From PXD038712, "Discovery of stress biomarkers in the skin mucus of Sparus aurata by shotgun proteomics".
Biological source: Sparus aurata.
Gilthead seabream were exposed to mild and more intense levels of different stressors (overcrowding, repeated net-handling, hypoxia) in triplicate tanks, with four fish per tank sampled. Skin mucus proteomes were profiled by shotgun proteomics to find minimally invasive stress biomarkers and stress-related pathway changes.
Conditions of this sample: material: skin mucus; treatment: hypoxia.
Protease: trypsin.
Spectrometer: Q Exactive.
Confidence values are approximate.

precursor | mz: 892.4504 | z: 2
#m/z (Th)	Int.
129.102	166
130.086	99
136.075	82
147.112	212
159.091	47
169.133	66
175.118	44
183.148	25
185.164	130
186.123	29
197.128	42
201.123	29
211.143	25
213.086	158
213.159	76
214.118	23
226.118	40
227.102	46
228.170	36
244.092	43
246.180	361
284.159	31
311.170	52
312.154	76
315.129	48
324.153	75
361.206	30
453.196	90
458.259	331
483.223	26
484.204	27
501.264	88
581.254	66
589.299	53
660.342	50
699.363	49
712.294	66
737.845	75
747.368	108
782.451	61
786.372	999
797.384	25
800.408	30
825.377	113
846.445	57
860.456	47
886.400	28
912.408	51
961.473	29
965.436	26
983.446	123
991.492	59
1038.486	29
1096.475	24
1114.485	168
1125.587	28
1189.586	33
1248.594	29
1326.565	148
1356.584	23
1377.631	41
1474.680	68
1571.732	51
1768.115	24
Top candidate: VLPPEEQMISAMPDVK
Estimated probability: 0.99
PTMs: none; Monoisotopic mass: 1782.8896 Da; Bonds covered: 13 of 15; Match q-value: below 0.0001; Protein's organism: Sparus aurata; Order taken from the database: V1-L2, E6-Q7
Peaks accounted for: y(1) +K at 147.112, y(2) +V at 246.180, y(3) +D at 361.206, y(4) +P at 458.259, y(5) +M at 589.299, y(6) +A at 660.342, y(7) +S at 747.368, y(8) +I at 860.456, y(9) +M at 991.492, y(11) +EQ at 1248.594, y(12) +E at 1377.631, y(13) +P at 1474.680, y(13)²⁺ at 737.845, y(14) +P at 1571.732, y(14)²⁺ at 786.372, b(2) +VL at 213.159, y(1)-H2O at 129.102, y(1)-NH3 at 130.086, y(2)-H2O at 228.170, a(2) at 185.164, int LP-CO at 183.148, int IS at 201.123, int LP at 211.143, int PD at 213.086, int PE at 227.102, int PDV at 312.154, int PPE at 324.153, int PPEE at 453.196, int PEEQ at 484.204, int PPEEQ at 581.254, int PPEEQM at 712.294